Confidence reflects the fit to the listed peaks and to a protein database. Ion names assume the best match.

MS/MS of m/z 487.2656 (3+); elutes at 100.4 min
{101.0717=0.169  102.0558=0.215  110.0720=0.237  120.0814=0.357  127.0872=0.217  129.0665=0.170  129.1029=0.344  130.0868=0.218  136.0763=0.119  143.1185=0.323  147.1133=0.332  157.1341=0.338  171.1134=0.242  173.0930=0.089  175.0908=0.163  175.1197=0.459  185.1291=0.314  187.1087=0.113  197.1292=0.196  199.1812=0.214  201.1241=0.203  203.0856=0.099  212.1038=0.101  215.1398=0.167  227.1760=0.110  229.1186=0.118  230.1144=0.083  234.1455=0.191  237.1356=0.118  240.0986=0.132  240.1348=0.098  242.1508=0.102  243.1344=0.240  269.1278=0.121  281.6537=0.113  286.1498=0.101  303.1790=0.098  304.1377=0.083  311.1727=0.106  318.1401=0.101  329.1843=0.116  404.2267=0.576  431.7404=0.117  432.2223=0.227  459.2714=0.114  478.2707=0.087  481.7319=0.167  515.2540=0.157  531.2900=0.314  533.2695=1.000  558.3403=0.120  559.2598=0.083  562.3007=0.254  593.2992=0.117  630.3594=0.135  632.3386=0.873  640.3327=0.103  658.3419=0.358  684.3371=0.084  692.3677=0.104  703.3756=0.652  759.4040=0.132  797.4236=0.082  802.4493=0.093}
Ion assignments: 175.1197 [y1], 303.1790 [y2], 404.2267 [y3], 533.2695 [y4], 632.3386 [y5], 703.3756 [y6], 802.4493 [y7], 185.1291 [b2], 242.1508 [b3], 329.1843 [b4], 658.3419 [b7], 286.1498 [y2-NH3], 515.2540 [y4-H2O], 311.1727 [b4-H2O], 640.3327 [b7-H2O], 157.1341 [a2], 129.0665 [internal AG], 143.1185 [internal VA-CO], 171.1134 [internal VA], 197.1292 [internal LT-H2O], 201.1241 [internal SL], 212.1038 [internal TQ-H2O], 215.1398 [internal LT], 229.1186 [internal VE], 230.1144 [internal TQ], 101.0717 [imm(Q)], 102.0558 [imm(E)]
Ranked matches:
* LAGSLTDVAVETQR | 99%
PTMs: none
Elemental formula: C61H106N18O23
Calculated mass: 1458.7678 Da
Precursor error: +4.9 ppm
Intensity explained: 56%
Cleavages seen: 10 of 13
Taxon: Homo sapiens

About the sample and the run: Source organism: Homo sapiens. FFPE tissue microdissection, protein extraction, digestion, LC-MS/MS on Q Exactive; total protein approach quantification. Recorded for this sample: material: colorectal tissue, microdissected cells (FFPE); clinical group: adenoma. Cleavage enzyme: trypsin. Ion dissociation was performed by HCD.